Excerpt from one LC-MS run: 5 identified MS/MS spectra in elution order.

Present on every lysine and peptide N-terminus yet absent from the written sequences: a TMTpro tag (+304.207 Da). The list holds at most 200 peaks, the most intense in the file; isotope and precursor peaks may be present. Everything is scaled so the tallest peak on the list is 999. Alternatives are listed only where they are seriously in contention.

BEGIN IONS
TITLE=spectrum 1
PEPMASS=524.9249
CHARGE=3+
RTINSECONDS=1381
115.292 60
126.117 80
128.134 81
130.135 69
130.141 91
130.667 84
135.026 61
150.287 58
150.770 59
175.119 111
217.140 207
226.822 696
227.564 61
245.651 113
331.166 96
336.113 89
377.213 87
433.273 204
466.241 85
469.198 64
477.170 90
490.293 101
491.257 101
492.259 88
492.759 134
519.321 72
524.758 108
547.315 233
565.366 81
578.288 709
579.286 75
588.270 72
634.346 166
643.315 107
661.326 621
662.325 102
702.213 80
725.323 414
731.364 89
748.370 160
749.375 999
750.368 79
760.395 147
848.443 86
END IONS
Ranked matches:
  QGGSDVM[Oxidation]SNTTR	confident
Fragment annotation: 126.117 -> tag reporter, 128.134 -> tag reporter, 130.135 -> tag reporter, 130.141 -> tag reporter, 175.119 -> y1, 377.213 -> y3, 433.273 -> b1, 490.293 -> b2, 491.257 -> y4, 519.321 -> a3, 547.315 -> b3, 578.288 -> y5, 579.286 -> y5 isotope, 634.346 -> b4, 661.326 -> y6-CH4SO, 662.325 -> y6-CH4SO isotope, 725.323 -> y6, 731.364 -> b5-H2O, 749.375 -> b5, 760.395 -> y7-CH4SO, 848.443 -> b6

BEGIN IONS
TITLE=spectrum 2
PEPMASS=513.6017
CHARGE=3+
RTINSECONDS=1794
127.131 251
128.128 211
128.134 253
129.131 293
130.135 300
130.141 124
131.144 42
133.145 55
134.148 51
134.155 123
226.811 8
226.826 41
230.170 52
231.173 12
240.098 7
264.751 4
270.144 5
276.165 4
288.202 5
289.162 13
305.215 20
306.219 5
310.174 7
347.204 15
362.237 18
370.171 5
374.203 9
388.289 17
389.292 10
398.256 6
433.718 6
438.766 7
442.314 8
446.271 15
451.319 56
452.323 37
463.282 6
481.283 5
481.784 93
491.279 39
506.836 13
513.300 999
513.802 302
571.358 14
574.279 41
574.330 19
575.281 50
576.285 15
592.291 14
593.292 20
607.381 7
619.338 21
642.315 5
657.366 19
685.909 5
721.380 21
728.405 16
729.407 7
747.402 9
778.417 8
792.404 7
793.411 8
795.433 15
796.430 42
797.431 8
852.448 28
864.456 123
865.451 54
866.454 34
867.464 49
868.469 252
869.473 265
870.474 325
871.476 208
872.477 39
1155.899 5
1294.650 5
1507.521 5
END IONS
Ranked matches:
  GEQQAM[Oxidation]QVATR	fairly confident
Fragment annotation: 127.131 -> tag reporter, 128.128 -> tag reporter, 128.134 -> tag reporter, 129.131 -> tag reporter, 130.135 -> tag reporter, 130.141 -> tag reporter, 131.144 -> tag reporter, 133.145 -> tag reporter, 134.148 -> tag reporter, 134.155 -> tag reporter, 276.165 -> y2, 305.215 -> whole tag, 306.219 -> whole tag isotope, 347.204 -> y3, 362.237 -> b1, 446.271 -> y4, 463.282 -> a2, 491.279 -> b2, 574.330 -> y5, 619.338 -> b3, 657.366 -> y6-CH4SO, 728.405 -> y7-CH4SO, 729.407 -> y7-CH4SO isotope, 747.402 -> b4, 792.404 -> y7

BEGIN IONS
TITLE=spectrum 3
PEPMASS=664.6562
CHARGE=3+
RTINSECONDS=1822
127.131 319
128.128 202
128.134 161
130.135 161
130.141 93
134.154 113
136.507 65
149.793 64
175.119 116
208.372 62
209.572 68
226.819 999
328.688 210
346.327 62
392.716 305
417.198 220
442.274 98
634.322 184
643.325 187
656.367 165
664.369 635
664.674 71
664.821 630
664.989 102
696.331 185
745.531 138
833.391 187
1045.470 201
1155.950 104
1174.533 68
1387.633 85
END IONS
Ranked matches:
  HVDQVM[Oxidation]EHGEYATR	fairly confident
Fragment annotation: 127.131 -> tag reporter, 128.128 -> tag reporter, 128.134 -> tag reporter, 130.135 -> tag reporter, 130.141 -> tag reporter, 134.154 -> tag reporter, 175.119 -> y1, 328.688 -> b3^2+, 392.716 -> b4^2+, 417.198 -> y7^2+, 442.274 -> b1, 643.325 -> prec-CH4SO^3+, 656.367 -> b3, 696.331 -> y6, 833.391 -> y7, 1045.470 -> y9-CH4SO, 1387.633 -> y12-CH4SO

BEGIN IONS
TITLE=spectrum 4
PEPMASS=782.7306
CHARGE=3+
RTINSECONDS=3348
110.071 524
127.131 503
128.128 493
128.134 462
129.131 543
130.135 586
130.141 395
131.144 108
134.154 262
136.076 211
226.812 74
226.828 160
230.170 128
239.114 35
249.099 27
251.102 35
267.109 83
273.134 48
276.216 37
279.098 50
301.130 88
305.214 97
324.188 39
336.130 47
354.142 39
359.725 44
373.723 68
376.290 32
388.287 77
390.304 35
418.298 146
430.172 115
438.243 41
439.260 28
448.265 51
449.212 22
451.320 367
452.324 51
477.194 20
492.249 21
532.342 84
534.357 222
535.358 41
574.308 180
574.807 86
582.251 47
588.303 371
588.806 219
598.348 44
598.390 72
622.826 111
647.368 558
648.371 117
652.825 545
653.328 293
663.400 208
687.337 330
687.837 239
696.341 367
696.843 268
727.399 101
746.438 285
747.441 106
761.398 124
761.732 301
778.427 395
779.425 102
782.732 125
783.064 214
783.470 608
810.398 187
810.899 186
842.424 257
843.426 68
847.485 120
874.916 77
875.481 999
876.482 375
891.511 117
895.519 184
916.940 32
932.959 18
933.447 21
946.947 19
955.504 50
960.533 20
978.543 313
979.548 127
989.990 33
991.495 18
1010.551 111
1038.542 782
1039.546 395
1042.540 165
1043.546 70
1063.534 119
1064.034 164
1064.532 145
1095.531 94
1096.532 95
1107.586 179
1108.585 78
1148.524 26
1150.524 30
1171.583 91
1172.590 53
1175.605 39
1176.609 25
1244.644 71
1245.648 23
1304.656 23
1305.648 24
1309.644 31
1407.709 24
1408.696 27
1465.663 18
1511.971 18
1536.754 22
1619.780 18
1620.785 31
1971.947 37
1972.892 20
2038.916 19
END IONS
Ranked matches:
  LNDVEYHESIDEM[Oxidation]K	confident
Fragment annotation: 110.071 -> H immonium, 127.131 -> tag reporter, 128.128 -> tag reporter, 128.134 -> tag reporter, 129.131 -> tag reporter, 130.135 -> tag reporter, 130.141 -> tag reporter, 131.144 -> tag reporter, 134.154 -> tag reporter, 136.076 -> Y immonium, 239.114 -> int. HE-CO, 249.099 -> int. HE-H2O, 267.109 -> int. HE, 273.134 -> int. YH-CO, 301.130 -> int. YH, 305.214 -> whole tag, 336.130 -> int. HES-H2O, 354.142 -> int. HES, 390.304 -> a1, 418.298 -> b1, 430.172 -> int. EYH, 451.320 -> y1, 452.324 -> y1 isotope, 532.342 -> b2, 534.357 -> y2-CH4SO, 535.358 -> y2-CH4SO isotope, 588.303 -> b7^2+, 588.806 -> b7^2+ isotope, 647.368 -> b3, 648.371 -> b3 isotope, 652.825 -> b8^2+, 653.328 -> b8^2+ isotope, 663.400 -> y3-CH4SO, 687.337 -> b9-H2O^2+, 687.837 -> b9-H2O^2+ isotope, 696.341 -> b9^2+, 696.843 -> b9^2+ isotope, 727.399 -> y3, 746.438 -> b4, 747.441 -> b4 isotope, 761.398 -> prec-CH4SO^3+, 761.732 -> prec-CH4SO^3+ isotope, 778.427 -> y4-CH4SO, 779.425 -> y4-CH4SO isotope, 782.732 -> prec^3+, 783.064 -> prec^3+ isotope, 810.398 -> b11^2+, 810.899 -> b11^2+ isotope, 842.424 -> y4, 843.426 -> y4 isotope, 847.485 -> a5, 874.916 -> b12^2+, 875.481 -> b5, 876.482 -> b5 isotope, 891.511 -> y5-CH4SO, 955.504 -> y5, 978.543 -> y6-CH4SO, 979.548 -> y6-CH4SO isotope, 1010.551 -> a6, 1038.542 -> b6, 1039.546 -> b6 isotope, 1042.540 -> y6, 1043.546 -> y6 isotope, 1107.586 -> y7-CH4SO, 1108.585 -> y7-CH4SO isotope, 1171.583 -> y7, 1172.590 -> y7 isotope, 1175.605 -> b7, 1176.609 -> b7 isotope, 1244.644 -> y8-CH4SO, 1245.648 -> y8-CH4SO isotope, 1407.709 -> y9-CH4SO, 1536.754 -> y10-CH4SO, 1619.780 -> b11, 1620.785 -> b11 isotope

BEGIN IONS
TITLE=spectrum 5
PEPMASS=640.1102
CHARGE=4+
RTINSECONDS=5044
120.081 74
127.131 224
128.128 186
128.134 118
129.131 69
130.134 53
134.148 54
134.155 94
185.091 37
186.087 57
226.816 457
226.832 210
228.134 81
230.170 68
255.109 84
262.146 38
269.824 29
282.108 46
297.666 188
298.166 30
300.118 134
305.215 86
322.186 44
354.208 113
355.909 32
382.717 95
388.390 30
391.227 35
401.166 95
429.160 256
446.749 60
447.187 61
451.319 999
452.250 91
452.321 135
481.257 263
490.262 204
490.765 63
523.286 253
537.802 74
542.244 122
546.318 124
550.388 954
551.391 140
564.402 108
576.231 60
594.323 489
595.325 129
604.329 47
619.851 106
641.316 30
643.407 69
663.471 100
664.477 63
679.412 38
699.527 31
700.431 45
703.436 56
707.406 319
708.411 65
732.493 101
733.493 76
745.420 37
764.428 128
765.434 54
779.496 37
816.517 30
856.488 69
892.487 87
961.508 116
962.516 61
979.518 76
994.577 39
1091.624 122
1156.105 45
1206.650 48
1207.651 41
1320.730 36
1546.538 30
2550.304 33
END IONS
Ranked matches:
  M[Oxidation]AALGQSIGGIFPSDEIVK	confident
Fragment annotation: 120.081 -> F immonium, 127.131 -> tag reporter, 128.128 -> tag reporter, 128.134 -> tag reporter, 129.131 -> tag reporter, 130.134 -> tag reporter, 134.148 -> tag reporter, 134.155 -> tag reporter, 185.091 -> int. PS, 186.087 -> int. GQ, 228.134 -> int. IGG, 282.108 -> int. PSD-H2O, 300.118 -> int. PSD, 305.215 -> whole tag, 429.160 -> int. PSDE, 447.187 -> int. FPSD, 451.319 -> y1, 452.250 -> b1, 452.321 -> y1 isotope, 523.286 -> b2, 537.802 -> y7-NH3^2+, 542.244 -> int. PSDEI, 546.318 -> y7^2+, 550.388 -> y2, 551.391 -> y2 isotope, 594.323 -> b3, 595.325 -> b3 isotope, 619.851 -> y8^2+, 641.316 -> int. PSDEIV, 643.407 -> b4-CH4SO, 663.471 -> y3, 664.477 -> y3 isotope, 679.412 -> a4, 700.431 -> b5-CH4SO, 707.406 -> b4, 708.411 -> b4 isotope, 764.428 -> b5, 765.434 -> b5 isotope, 892.487 -> b6, 961.508 -> b7-H2O, 962.516 -> b7-H2O isotope, 979.518 -> b7, 994.577 -> y6, 1091.624 -> y7, 1206.650 -> b10, 1207.651 -> b10 isotope

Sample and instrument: The peptides come from proteins digested with trypsin. MS instrument: Orbitrap Fusion Lumos.